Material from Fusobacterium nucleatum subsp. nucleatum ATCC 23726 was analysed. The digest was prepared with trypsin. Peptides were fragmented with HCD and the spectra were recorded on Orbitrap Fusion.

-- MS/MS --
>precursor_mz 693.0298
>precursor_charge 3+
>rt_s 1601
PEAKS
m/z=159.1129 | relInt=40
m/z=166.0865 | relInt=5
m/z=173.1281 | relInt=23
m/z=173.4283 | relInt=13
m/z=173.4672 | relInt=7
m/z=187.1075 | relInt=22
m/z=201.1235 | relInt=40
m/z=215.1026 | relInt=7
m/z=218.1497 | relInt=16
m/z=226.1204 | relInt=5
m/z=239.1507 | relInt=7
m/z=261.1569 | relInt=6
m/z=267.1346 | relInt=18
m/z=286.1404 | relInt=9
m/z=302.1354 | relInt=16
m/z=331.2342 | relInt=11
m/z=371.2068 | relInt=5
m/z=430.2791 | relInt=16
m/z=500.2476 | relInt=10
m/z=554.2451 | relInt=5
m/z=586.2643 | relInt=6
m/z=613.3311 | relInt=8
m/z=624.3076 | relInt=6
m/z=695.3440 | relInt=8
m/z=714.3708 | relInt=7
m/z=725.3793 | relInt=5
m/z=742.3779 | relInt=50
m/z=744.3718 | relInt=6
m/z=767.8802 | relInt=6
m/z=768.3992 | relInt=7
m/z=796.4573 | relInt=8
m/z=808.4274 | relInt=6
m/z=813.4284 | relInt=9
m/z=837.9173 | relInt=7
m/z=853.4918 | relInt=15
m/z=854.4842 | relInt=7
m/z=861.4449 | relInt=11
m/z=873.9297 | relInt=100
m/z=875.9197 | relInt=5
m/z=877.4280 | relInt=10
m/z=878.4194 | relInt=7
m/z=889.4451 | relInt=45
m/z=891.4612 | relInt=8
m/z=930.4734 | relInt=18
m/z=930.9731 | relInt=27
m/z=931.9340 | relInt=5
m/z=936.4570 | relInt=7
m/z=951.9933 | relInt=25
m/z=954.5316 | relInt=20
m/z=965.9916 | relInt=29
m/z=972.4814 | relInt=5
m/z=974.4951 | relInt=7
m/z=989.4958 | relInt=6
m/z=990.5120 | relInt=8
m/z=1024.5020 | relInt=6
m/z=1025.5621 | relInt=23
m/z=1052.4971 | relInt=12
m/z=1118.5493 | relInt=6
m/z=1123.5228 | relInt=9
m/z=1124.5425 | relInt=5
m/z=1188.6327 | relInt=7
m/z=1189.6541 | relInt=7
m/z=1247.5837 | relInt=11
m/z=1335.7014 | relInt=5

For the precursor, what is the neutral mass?
Multiplying (m/z − 1.00728) by 3 gives a neutral mass of 2076.068 Da.

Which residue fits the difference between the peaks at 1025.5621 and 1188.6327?
The distance between the peaks is 163.0706, which fits the residue mass of tyrosine (Y), 163.0633.

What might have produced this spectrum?
VRDELEFYATGPRPDLAK - 0.99

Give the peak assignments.
218.15 y2+ | 331.23 y3+ | 796.46 y7+ | 853.49 y8+ | 954.53 y9+ | 1025.56 y10+ | 1188.63 y11+ | 1335.70 y12+ | 989.50 y17++ | 371.21 b3+ | 500.25 b4+ | 613.33 b5+ | 742.38 b6+ | 889.45 b7+ | 1052.50 b8+ | 1123.52 b9+ | 767.88 b13++ | 873.93 b15++ | 930.47 b16++ | 965.99 b17++ | 201.12 y2-NH3+ | 239.15 b2-NH3+ | 861.44 a7+ | 930.97 b16++ isotope

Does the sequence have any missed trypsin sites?
1: after R2.

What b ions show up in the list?
b3, b4, b5, b6, b7, b8, b9, b13, b15, b16 and b17.